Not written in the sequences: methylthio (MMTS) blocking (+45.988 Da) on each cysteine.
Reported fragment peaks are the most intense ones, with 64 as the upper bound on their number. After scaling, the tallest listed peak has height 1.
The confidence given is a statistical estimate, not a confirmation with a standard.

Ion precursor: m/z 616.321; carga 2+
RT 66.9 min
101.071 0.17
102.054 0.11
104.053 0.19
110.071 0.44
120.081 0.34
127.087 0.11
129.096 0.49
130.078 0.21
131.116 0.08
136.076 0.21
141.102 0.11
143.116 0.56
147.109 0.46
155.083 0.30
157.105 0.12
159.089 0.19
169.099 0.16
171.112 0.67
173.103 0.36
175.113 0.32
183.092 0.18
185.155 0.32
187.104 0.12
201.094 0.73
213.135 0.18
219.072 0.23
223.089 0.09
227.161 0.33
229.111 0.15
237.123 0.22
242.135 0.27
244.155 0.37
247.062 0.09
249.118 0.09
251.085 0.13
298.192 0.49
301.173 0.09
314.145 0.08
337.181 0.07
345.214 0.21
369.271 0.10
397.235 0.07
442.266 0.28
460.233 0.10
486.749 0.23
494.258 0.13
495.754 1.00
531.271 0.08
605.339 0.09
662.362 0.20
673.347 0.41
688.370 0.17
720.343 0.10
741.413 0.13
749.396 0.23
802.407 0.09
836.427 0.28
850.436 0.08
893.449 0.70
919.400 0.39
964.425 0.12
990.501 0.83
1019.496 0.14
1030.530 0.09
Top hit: GLAPGSSGYGPLR, probability 0.90
Modified residues: none | Theoretical neutral mass: 1230.6357 Da | Bond coverage: 7 of 12 | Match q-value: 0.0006 | Stretches of unproven order: G1-L2, Y9-R13
Matched peaks:
101.071 0.17 n/a
102.054 0.11 n/a
104.053 0.19 n/a
110.071 0.44 n/a
120.081 0.34 n/a
127.087 0.11 n/a
129.096 0.49 n/a
130.078 0.21 n/a
131.116 0.08 n/a
136.076 0.21 immonium Y
141.102 0.11 n/a
143.116 0.56 a2
147.109 0.46 n/a
155.083 0.30 n/a
157.105 0.12 n/a
159.089 0.19 n/a
169.099 0.16 n/a
171.112 0.67 b2
173.103 0.36 n/a
175.113 0.32 n/a
183.092 0.18 n/a
185.155 0.32 n/a
187.104 0.12 n/a
201.094 0.73 n/a
213.135 0.18 n/a
219.072 0.23 n/a
223.089 0.09 n/a
227.161 0.33 n/a
229.111 0.15 n/a
237.123 0.22 n/a
242.135 0.27 n/a
244.155 0.37 n/a
247.062 0.09 n/a
249.118 0.09 n/a
251.085 0.13 n/a
298.192 0.49 n/a
301.173 0.09 n/a
314.145 0.08 n/a
337.181 0.07 n/a
345.214 0.21 n/a
369.271 0.10 n/a
397.235 0.07 n/a
442.266 0.28 n/a
460.233 0.10 n/a
486.749 0.23 y10-H2O^2
494.258 0.13 n/a
495.754 1.00 y10^2
531.271 0.08 y11^2
605.339 0.09 y5
662.362 0.20 y6
673.347 0.41 n/a
688.370 0.17 n/a
720.343 0.10 n/a
741.413 0.13 n/a
749.396 0.23 y7
802.407 0.09 n/a
836.427 0.28 y8
850.436 0.08 n/a
893.449 0.70 y9
919.400 0.39 n/a
964.425 0.12 n/a
990.501 0.83 y10
1019.496 0.14 n/a
1030.530 0.09 n/a

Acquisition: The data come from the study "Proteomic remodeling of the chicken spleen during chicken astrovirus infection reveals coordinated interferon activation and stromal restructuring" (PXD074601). Species sampled: Gallus gallus. Experimental condition: strain: specific-pathogen-free White Leghorn; material: spleen; time: 4 days post-infection. The protease here was trypsin. Instrument = Q Exactive.